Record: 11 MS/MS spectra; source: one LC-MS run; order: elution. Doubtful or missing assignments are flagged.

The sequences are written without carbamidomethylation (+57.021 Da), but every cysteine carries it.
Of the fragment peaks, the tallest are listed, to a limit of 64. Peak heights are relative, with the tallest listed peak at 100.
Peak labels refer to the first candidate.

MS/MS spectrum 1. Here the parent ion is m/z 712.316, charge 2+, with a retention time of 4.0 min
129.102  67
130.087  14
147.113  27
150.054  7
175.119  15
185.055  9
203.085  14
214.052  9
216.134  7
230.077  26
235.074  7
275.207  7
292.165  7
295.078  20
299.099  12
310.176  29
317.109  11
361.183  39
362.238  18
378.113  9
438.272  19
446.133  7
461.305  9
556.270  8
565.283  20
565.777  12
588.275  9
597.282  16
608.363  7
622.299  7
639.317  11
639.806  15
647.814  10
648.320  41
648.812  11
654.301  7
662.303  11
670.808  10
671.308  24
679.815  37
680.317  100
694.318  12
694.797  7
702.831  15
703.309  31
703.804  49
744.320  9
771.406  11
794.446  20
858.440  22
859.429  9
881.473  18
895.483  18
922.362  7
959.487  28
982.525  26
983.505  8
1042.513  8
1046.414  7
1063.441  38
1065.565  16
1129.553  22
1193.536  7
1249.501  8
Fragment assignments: 129.102 [y1-H2O], 130.087 [y1-NH3], 147.113 [y1], 292.165 [y2-H2O], 295.078 [b2], 310.176 [y2], 378.113 [b3-CH4SO], 438.272 [y3], 565.283 [y10²⁺], 680.317 [precursor-CH4SO²⁺], 703.309 [precursor-H2O²⁺], 703.804 [precursor-NH3²⁺], 794.446 [y7], 881.473 [y8], 922.362 [b9-CH4SO], 982.525 [y9], 1065.565 [y10-CH4SO], 1129.553 [y10]
Proposed sequence: MM(+31.99)M(+15.99)TSGEAVKYK - 55% or M(+31.99)MM(+15.99)TSGEAVKYK - 35%
Localization is not certain.

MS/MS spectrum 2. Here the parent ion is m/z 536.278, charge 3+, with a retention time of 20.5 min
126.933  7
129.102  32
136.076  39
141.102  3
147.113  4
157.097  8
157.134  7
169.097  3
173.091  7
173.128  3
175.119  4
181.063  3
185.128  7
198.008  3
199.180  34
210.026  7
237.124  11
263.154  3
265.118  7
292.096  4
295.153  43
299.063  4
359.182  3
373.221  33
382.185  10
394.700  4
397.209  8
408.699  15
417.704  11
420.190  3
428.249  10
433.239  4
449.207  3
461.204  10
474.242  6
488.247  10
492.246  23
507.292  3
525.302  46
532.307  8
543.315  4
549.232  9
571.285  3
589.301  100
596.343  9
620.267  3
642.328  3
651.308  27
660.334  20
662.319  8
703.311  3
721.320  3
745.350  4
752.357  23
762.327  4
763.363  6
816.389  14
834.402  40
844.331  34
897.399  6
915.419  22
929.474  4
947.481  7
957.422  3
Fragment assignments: 129.102 [y1-H2O], 141.102 [int AP-CO], 147.113 [y1], 157.134 [int AL-CO], 169.097 [int AP], 173.091 [int TA], 185.128 [int AL], 263.154 [y5-CH4SO²⁺], 292.096 [b2], 295.153 [y5²⁺], 382.185 [b6²⁺], 408.699 [b7-H2O²⁺], 417.704 [b7²⁺], 420.190 [b3], 428.249 [y4-CH4SO], 474.242 [b8²⁺], 492.246 [y4], 525.302 [y5-CH4SO], 549.232 [b4], 571.285 [y5-H2O], 589.301 [y5], 596.343 [y6-CH4SO], 642.328 [y6-H2O], 660.334 [y6], 662.319 [b5], 745.350 [b6-H2O], 763.363 [b6], 816.389 [b7-H2O], 834.402 [b7], 929.474 [b8-H2O], 947.481 [b8]
Proposed sequence: M(+31.99)QKEITALAPPTM(+15.99)K - 85% or none of these - 15%
Modified residues: dioxidation on M1 and oxidation on M13
Bonds covered: 10 of 13
Residues whose order the peaks leave open: M1-Q2, P11-M13

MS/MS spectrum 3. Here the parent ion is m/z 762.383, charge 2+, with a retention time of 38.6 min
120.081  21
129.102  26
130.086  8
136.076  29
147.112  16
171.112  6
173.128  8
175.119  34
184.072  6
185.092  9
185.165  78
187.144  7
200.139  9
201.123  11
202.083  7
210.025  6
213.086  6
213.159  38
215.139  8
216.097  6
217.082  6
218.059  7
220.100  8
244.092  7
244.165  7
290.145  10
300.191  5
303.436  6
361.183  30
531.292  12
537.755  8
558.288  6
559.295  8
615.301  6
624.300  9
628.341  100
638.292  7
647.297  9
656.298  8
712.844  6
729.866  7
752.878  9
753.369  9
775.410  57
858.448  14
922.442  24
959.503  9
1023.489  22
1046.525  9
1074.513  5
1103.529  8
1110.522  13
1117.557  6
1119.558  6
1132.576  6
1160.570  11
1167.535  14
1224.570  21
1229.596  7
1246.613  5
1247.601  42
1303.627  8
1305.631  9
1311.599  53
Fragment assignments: 120.081 [imm. F], 171.112 [int GI], 173.128 [int LS-CO], 175.119 [y1], 184.072 [int SGG-H2O], 185.165 [a2], 201.123 [int LS], 202.083 [int SGG], 213.159 [b2], 290.145 [y2], 300.191 [b3], 361.183 [y3], 531.292 [y5], 624.300 [y13-CH4SO²⁺], 628.341 [y6], 647.297 [y13-H2O²⁺], 656.298 [y13²⁺], 712.844 [y14²⁺], 753.369 [precursor-H2O²⁺], 775.410 [y7], 858.448 [y8-CH4SO], 922.442 [y8], 1023.489 [y9], 1046.525 [y10-CH4SO], 1110.522 [y10], 1160.570 [y12-CH4SO], 1167.535 [y11], 1224.570 [y12], 1247.601 [y13-CH4SO], 1311.599 [y13]
Proposed sequence: VLSGGSTM(+15.99)FPGIADR - 99%
Modified residues: oxidation on M8
Bonds covered: 13 of 14
Termini: one end was not made by the enzyme
Residues whose order the peaks leave open: G11-I12

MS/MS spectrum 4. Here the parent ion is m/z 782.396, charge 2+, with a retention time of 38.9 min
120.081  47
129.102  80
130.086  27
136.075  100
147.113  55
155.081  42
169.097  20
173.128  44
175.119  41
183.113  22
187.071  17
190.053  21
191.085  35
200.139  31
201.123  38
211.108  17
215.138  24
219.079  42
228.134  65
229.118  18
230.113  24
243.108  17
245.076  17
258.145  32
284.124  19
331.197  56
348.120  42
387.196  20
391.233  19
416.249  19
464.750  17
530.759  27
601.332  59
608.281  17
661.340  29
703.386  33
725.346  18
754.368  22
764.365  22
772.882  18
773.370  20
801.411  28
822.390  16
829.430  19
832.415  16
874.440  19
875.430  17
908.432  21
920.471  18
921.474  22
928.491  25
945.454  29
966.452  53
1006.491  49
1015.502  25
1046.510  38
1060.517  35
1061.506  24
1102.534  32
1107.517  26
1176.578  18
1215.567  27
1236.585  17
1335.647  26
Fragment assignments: 129.102 [y1-H2O], 130.086 [y1-NH3], 147.113 [y1], 173.128 [a2], 183.113 [b2-H2O], 201.123 [b2], 258.145 [b3], 331.197 [y3], 772.882 [precursor-H2O²⁺], 773.370 [precursor-NH3²⁺], 874.440 [y8]
Proposed sequence: SLGGTCLNVGCIPSK with an M+1 precursor - 75% or none of these - 25%

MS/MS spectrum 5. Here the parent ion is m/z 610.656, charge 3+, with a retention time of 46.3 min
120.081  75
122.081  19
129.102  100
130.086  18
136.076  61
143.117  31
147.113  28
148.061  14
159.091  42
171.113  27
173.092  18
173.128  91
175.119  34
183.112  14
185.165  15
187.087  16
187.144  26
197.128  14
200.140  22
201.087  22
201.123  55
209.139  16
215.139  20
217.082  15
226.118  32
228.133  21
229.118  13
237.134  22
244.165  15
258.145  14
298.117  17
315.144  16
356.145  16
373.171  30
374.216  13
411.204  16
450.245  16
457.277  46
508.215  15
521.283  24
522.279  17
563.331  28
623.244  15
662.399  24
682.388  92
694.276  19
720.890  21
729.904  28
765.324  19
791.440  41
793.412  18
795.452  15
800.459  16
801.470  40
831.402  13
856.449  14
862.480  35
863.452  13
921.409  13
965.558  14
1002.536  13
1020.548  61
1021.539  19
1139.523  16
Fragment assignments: 129.102 [y1-H2O], 130.086 [y1-NH3], 147.113 [y1], 215.139 [a2], 508.215 [y5], 623.244 [y6], 682.388 [b6], 694.276 [y7], 765.324 [y8], 795.452 [b7], 921.409 [y10], 965.558 [b9]
Proposed sequence: LEDKPVIIGVAADSGCGK with an M+1 precursor - 98%
Modified residues: only the fixed ones
Bonds covered: 9 of 17
Residues whose order the peaks leave open: L1-V6, S14-G17

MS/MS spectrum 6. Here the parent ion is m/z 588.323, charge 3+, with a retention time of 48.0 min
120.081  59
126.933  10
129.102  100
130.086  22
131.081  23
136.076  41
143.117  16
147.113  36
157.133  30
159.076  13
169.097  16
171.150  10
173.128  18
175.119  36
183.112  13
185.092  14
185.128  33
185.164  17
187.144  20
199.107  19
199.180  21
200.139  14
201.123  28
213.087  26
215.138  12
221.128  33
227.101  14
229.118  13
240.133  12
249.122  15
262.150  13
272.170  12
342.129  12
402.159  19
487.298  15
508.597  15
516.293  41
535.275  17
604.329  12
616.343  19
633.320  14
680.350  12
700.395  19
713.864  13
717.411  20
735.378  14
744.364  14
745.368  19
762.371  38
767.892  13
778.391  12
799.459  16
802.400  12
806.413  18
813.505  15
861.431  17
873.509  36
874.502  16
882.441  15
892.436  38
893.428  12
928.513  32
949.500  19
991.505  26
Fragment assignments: 129.102 [y1-H2O], 130.086 [y1-NH3], 147.113 [y1], 604.329 [y5], 700.395 [y6-NH3], 717.411 [y6], 799.459 [y7-NH3], 873.509 [y8]
Proposed sequence: DM(+15.99)KQTVAVGVIKDVDK with an M+1 precursor - 65% or none of these - 35%

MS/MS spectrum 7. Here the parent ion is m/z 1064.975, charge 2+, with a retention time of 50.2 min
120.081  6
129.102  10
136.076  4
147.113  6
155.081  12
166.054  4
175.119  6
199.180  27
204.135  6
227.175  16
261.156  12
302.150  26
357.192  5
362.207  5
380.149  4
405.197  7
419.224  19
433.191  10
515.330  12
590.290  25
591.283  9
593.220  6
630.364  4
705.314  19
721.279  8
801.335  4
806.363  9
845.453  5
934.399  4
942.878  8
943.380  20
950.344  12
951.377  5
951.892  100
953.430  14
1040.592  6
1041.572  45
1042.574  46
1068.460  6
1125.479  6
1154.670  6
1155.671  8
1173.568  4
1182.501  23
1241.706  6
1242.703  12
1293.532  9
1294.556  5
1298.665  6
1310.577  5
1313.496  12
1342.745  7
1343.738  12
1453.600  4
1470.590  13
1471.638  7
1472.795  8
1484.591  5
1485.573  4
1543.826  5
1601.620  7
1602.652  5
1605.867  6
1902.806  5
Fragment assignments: 120.081 [imm. F], 129.102 [y1-H2O], 147.113 [y1], 155.081 [int PG], 199.180 [a2], 204.135 [y2], 227.175 [b2], 261.156 [y3], 302.150 [int PGF], 362.207 [y4], 419.224 [y5], 433.191 [int PGFM], 590.290 [y7], 593.220 [int PGFMC], 705.314 [y8], 721.279 [int PGFMCQ], 806.363 [y9], 942.878 [y19-H2O²⁺], 943.380 [y19-NH3²⁺], 951.892 [y19²⁺], 953.430 [y10], 1068.460 [y11], 1125.479 [y12], 1182.501 [y13], 1293.532 [y14-NH3], 1470.590 [y15], 1601.620 [y16]
Proposed sequence: IIPGFMCQGGDFTN(+0.98)GNGTGGK - 90% or IIPGFMCQGGDFTNGN(+0.98)GTGGK - 10%
Localization is not certain.
Modified residues: deamidation on N14
Bonds covered: 15 of 20
Residues whose order the peaks leave open: P3-F5, C7-Q8, G15-N16

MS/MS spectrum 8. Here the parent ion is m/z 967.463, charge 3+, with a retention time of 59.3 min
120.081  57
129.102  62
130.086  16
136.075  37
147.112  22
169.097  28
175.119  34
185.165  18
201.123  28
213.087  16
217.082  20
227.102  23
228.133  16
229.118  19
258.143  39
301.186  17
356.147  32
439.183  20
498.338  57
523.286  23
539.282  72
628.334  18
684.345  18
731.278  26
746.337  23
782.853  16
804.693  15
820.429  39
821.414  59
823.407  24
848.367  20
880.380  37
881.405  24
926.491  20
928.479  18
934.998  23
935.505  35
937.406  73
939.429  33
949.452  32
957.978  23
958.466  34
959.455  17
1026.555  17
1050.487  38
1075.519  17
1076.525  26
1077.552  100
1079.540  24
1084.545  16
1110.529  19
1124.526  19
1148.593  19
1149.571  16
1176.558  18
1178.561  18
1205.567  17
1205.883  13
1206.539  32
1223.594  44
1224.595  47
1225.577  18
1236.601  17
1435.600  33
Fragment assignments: 129.102 [y1-H2O], 130.086 [y1-NH3], 147.112 [y1], 213.087 [b2-CH4SO], 228.133 [int GAV], 258.143 [int AVS], 782.853 [b14²⁺], 823.407 [b15-H2O²⁺], 880.380 [y9], 937.406 [y10], 1050.487 [y11], 1077.552 [b9], 1149.571 [y12], 1178.561 [b10], 1236.601 [y13]
Proposed sequence: Q(+0.98)M(+15.99)METIVKVTEEGAVSVIGGGDTATACK with an M+1 precursor - 65% or QMM(+15.99)ETIVKVTEEGAVSVIGGGDTATACK with an M+2 precursor - 15% or QM(+15.99)METIVKVTEEGAVSVIGGGDTATACK with an M+2 precursor - 5%

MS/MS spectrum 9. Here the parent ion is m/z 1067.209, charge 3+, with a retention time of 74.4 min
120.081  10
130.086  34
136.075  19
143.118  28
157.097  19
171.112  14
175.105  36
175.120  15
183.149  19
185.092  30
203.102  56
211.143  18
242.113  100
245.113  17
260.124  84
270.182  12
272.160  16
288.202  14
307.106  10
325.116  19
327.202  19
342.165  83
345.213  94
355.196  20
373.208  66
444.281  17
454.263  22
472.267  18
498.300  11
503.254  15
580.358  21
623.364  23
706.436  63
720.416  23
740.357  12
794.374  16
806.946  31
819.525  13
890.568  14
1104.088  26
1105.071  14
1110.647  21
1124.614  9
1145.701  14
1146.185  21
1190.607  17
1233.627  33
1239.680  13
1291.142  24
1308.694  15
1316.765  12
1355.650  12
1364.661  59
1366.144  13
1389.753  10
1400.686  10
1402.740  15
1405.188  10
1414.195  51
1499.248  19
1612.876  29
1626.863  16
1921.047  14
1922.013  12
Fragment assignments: nothing assigned
Proposed sequence: no reliable match

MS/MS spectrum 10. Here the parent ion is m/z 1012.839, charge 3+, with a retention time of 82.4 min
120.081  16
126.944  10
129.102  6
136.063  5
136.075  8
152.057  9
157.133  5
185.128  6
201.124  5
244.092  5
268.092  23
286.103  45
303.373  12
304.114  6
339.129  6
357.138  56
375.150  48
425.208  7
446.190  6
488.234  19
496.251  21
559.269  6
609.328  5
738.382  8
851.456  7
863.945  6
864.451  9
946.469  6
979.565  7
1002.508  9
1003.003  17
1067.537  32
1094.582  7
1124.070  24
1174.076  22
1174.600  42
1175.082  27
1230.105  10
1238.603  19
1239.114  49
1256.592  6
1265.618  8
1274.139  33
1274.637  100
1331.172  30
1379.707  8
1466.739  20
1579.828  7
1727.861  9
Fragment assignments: 120.081 [imm. F], 136.075 [imm. Y], 157.133 [int AI-CO], 185.128 [int AI], 201.124 [int LS], 244.092 [int EN], 286.103 [b3-H2O], 304.114 [b3], 357.138 [b4-H2O], 375.150 [b4], 425.208 [y3], 488.234 [b5], 496.251 [y4], 559.269 [b6], 609.328 [y5], 738.382 [y6], 851.456 [y7], 863.945 [y15²⁺], 864.451 [y15²⁺ M+1], 979.565 [y8], 1002.508 [y17²⁺], 1003.003 [y17²⁺ M+1], 1094.582 [y9], 1174.076 [y20²⁺], 1230.105 [y21-NH3²⁺], 1238.603 [y21²⁺], 1239.114 [y21²⁺ M+1], 1265.618 [y22-NH3²⁺], 1274.139 [y22²⁺], 1274.637 [y22²⁺ M+1], 1379.707 [y12], 1466.739 [y13], 1579.828 [y14]
Proposed sequence: DSTAIAETLENYFLSGEVDKIEIAYSR with an M+2 precursor - 50% or DSTAIAETIENYFLSGEVDKIEIAYSR with an M+2 precursor - 30% or DSTAIAETIEN(+0.98)YFLSGEVDKIEIAYSR with an M+1 precursor - 20%

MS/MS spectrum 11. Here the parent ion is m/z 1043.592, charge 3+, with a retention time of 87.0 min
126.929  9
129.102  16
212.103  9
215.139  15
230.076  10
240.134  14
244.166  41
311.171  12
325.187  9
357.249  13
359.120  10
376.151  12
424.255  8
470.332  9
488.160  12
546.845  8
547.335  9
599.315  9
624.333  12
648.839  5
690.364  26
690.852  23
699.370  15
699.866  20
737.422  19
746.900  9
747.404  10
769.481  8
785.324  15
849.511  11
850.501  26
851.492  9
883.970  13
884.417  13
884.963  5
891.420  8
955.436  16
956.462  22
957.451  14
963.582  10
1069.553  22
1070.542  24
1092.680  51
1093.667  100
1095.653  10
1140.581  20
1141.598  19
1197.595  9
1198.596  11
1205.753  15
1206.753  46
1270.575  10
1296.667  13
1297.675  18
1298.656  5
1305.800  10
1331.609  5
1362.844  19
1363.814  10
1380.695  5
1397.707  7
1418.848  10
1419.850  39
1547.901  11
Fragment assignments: 129.102 [y1-H2O], 212.103 [int PN], 215.139 [int TI], 230.076 [b2], 244.166 [y2], 325.187 [int LPN], 357.249 [y3], 359.120 [b3], 424.255 [int VLPN], 470.332 [y4], 488.160 [b4], 547.335 [y10²⁺], 599.315 [b11²⁺], 624.333 [int PNIQ(+0.98)AV], 648.839 [b12²⁺], 690.364 [b13-H2O²⁺], 690.852 [b13-NH3²⁺], 699.370 [b13²⁺], 699.866 [b13²⁺ M+1], 746.900 [b14-H2O²⁺], 747.404 [b14-NH3²⁺], 769.481 [y7], 883.970 [b17²⁺], 956.462 [b8], 1069.553 [b9], 1093.667 [y10], 1140.581 [b10], 1197.595 [b11], 1198.596 [b11 M+1], 1206.753 [y11], 1296.667 [b12], 1297.675 [b12 M+1], 1305.800 [y12], 1362.844 [y13], 1380.695 [b13-NH3], 1397.707 [b13], 1419.850 [y14], 1547.901 [y15]
Proposed sequence: NDEELNKLLAGVTIAQGGVLPNIQ(+0.98)AVLLPK - 80% or NDEELNKLLAGVTIAQGGVLPN(+0.98)IQAVLLPK - 15%
Localization is not certain.

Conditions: Digest: trypsin. Fragmentation = HCD.